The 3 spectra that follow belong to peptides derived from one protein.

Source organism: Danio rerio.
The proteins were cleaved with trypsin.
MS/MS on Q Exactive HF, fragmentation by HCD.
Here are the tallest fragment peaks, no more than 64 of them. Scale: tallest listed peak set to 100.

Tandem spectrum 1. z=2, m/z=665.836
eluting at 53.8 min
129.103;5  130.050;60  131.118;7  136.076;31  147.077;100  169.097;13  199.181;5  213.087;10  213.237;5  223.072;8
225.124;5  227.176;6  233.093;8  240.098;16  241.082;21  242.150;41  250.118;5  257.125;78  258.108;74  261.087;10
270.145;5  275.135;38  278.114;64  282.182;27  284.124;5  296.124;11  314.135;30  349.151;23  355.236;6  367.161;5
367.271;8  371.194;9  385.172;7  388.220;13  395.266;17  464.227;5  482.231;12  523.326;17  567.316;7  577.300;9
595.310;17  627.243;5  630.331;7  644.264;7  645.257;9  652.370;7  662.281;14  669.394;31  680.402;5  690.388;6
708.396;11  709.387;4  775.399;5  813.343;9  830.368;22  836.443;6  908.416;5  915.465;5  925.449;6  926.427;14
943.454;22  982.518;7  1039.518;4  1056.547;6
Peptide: YNAPDTPALLQQ
Match confidence: very strong
Matched peaks: y1 +Q (147.077), y2 +Q (275.135), y3 +L (388.220), y6 +PAL (669.394), y9 +PDT (982.518), b2 +YN (278.114), b3 +A (349.151), b6 +PDT (662.281), b8 +PA (830.368), b9 +L (943.454), b10 +L (1056.547), y1-NH3 (130.050), y2-H2O (257.125), y2-NH3 (258.108), y3-NH3 (371.194), y6-NH3 (652.370), b2-NH3 (261.087), b6-H2O (644.264), b6-NH3 (645.257), b8-NH3 (813.343), b9-H2O (925.449), b9-NH3 (926.427), b10-NH3 (1039.518), a2 (250.118), a9 (915.465), int AP (169.097), int LL-CO (199.181), int PD (213.087), int LL (227.176), int LQ (242.150), int TPA (270.145), int PAL (282.182), int APD (284.124), int PDT-H2O (296.124), int PDT (314.135), int LLQ (355.236), int APDT (385.172), int PALL (395.266), int PALLQ (523.326), int PDTPAL (595.310), imm(Y) (136.076)

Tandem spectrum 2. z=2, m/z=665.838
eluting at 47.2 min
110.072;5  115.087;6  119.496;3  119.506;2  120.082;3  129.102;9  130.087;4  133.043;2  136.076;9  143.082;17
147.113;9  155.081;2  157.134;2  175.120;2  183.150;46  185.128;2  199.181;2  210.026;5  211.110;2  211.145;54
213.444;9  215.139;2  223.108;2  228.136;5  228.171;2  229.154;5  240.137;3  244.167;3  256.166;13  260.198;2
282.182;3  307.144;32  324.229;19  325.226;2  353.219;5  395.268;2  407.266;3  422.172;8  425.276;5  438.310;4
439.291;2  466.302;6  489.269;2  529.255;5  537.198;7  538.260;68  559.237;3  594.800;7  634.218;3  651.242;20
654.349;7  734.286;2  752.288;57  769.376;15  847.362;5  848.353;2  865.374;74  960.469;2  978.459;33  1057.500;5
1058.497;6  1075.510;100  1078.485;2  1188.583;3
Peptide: AALPLLTNDDC[Carbamidomethyl]K
Match confidence: very strong
Matched peaks: y1 +K (147.113), y2 +C[Carbamidomethyl] (307.144), y3 +D (422.172), y4 +D (537.198), y5 +N (651.242), y6 +T (752.288), y7 +L (865.374), y8 +L (978.459), y9 +P (1075.510), y9++ (538.260), y10++ +L (594.800), b2 +AA (143.082), b3 +L (256.166), b4 +P (353.219), b5 +L (466.302), y1-H2O (129.102), y1-NH3 (130.087), y5-NH3 (634.218), y7-H2O (847.362), y7-NH3 (848.353), y9-H2O (1057.500), y9-H2O++ (529.255), a2 (115.087), a3 (228.171), a4 (325.226), a5 (438.310), int AL-CO (157.134), int LP-CO (183.150), int AL (185.128), int LP (211.145), int LT (215.139), int ALP (282.182), int LPL (324.229), int ALPL (395.268), int PLLT (425.276), int PLLTND (654.349), imm(C(cam)) (133.043), y9-H2O iso1 (1058.497)

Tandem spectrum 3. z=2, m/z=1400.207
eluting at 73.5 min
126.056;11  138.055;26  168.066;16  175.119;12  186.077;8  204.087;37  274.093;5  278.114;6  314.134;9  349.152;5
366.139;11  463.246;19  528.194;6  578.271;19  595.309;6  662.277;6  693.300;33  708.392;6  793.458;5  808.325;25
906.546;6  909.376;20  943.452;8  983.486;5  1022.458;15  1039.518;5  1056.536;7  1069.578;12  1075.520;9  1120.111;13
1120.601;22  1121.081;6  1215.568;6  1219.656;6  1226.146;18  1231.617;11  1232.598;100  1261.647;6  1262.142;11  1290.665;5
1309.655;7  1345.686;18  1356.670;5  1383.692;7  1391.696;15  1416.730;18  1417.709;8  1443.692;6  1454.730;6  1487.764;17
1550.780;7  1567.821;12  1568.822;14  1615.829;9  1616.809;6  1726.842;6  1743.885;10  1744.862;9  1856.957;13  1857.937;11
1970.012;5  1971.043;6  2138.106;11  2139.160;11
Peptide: YNAPDTPALLQQAALPLLTN[Deamidated]DDC[Carbamidomethyl]KR
Match confidence: very strong
Matched peaks: y1 +R (175.119), y3 +C[Carbamidomethyl]K (463.246), y4 +D (578.271), y5 +D (693.300), y6 +N[Deamidated] (808.325), y7 +T (909.376), y8 +L (1022.458), y10 +PL (1232.598), y11 +L (1345.686), y12 +A (1416.730), y13 +A (1487.764), y14 +Q (1615.829), y15 +Q (1743.885), y16 +L (1856.957), y17 +L (1970.012), y19 +PA (2138.106), y19++ (1069.578), y20++ +T (1120.111), y22++ +PD (1226.146), y23++ +A (1261.647), b2 +YN (278.114), b3 +A (349.152), b6 +PDT (662.277), b9 +PAL (943.452), b10 +L (1056.536), b13 +QQA (1383.692), b14 +A (1454.730), b15 +L (1567.821), y10-NH3 (1215.568), y15-NH3 (1726.842), y24-H2O++ (1309.655), b10-NH3 (1039.518), b15-NH3 (1550.780), p-NH3++ (1391.696), int PDT (314.134), int PDTPAL (595.309), y23++ iso1 (1262.142), b15 iso1 (1568.822)

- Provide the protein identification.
  chymotrypsin (ctrb.1, Q7SX97).

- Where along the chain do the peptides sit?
  YNAPDTPALLQQ (164-175), YNAPDTPALLQQAALPLLTNDDCKR (164-188), AALPLLTNDDCK (176-187).

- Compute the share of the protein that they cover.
  10% coverage, from 25 of 263 residues.